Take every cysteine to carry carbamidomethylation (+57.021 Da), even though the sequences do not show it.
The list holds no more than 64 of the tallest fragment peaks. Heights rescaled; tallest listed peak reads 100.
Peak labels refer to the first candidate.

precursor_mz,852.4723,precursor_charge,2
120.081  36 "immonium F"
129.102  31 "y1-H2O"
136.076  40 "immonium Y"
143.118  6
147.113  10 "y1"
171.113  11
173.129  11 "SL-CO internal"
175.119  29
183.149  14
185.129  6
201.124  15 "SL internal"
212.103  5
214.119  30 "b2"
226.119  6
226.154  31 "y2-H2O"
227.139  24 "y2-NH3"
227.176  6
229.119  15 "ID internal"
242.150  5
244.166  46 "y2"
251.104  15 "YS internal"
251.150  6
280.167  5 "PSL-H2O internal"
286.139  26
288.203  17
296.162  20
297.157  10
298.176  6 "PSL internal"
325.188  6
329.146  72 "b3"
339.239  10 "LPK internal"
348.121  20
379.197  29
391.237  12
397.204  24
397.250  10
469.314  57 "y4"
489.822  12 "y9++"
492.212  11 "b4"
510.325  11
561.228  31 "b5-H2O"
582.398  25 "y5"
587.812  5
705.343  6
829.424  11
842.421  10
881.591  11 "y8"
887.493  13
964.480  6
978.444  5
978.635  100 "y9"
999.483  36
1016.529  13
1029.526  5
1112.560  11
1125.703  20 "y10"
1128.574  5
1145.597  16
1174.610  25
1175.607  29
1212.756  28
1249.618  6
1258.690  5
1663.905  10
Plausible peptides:
  [Carbamyl]-GIDYSFPSLVLPKPK (85%)
Modified residues: carbamylation on the N-terminus
Molecular formula: C81H126N18O22
Theoretical neutral mass: 1702.9294 Da
Mass error: +0.4 ppm
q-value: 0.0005
Organism: Mus musculus
Precursor neutral mass: 1702.930 Da

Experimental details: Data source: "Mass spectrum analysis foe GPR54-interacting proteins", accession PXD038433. Derived from Mus musculus. Sample conditions: strain: RAW264.7; material: macrophage cell line whole-cell lysate; time: 20 minutes; extract: anti-Gpr54 immunoprecipitation, on-bead tryptic digest. The digesting enzyme was trypsin. Recorded with HCD fragmentation (instrument: Q Exactive).